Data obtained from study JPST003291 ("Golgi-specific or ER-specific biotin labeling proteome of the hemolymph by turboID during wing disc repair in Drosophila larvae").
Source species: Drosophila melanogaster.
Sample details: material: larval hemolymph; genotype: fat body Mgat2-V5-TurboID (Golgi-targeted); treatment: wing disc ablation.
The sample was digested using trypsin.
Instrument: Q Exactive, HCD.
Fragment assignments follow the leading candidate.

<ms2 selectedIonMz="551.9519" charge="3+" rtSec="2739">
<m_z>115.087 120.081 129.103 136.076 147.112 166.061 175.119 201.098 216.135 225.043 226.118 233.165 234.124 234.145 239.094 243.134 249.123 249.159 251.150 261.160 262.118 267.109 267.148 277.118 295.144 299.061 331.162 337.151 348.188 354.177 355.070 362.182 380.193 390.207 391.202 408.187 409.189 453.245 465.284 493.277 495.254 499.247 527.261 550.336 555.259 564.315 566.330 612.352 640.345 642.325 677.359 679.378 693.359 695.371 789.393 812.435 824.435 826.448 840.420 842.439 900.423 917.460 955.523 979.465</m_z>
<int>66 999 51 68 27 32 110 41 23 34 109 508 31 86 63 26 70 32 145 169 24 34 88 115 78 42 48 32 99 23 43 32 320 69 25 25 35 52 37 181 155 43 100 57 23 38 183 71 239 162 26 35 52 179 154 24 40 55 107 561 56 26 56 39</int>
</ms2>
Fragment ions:
* 147.11 = y1 +K
* 234.15 = y2 +S
* 348.19 = y3 +N
* 495.25 = y4 +F
* 642.33 = y5 +F
* 789.39 = y6 +F
* 917.46 = y7 +Q
* 251.15 = b2 +IH
* 380.19 = b3 +E
* 493.28 = b4 +I
* 640.35 = b5 +F
* 129.10 = y1-H2O
* 216.14 = y2-H2O
* 331.16 = y3-NH3
* 900.42 = y7-NH3
* 499.25 = y8-NH3++
* 362.18 = b3-H2O
* 465.28 = a4
* 612.35 = a5
* 226.12 = int(PQ)
* 233.17 = int(IF-CO)
* 234.12 = int(FN-CO)
* 243.13 = int(EI)
* 261.16 = int(IF)
* 262.12 = int(FN)
* 267.11 = int(HE)
* 267.15 = int(FF-CO)
* 295.14 = int(FF)
* 409.19 = int(FFN)
* 527.26 = int(HEIF)
* 120.08 = immonium F
What it could be: {"IHEIFPQFFFNSK": "99%"}
Modifications: none | Calculated mass: 1652.8351 Da | Share of listed intensity explained: 63% | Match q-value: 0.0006 | Source protein: Larval serum protein 1 alpha chain (Lsp1alpha, P11995) | Residues: 160-172 | Taxon: Drosophila melanogaster | Neutral mass: 1652.834 Da | Termini: one end was not made by the enzyme | Stretches of unproven order: I1-H2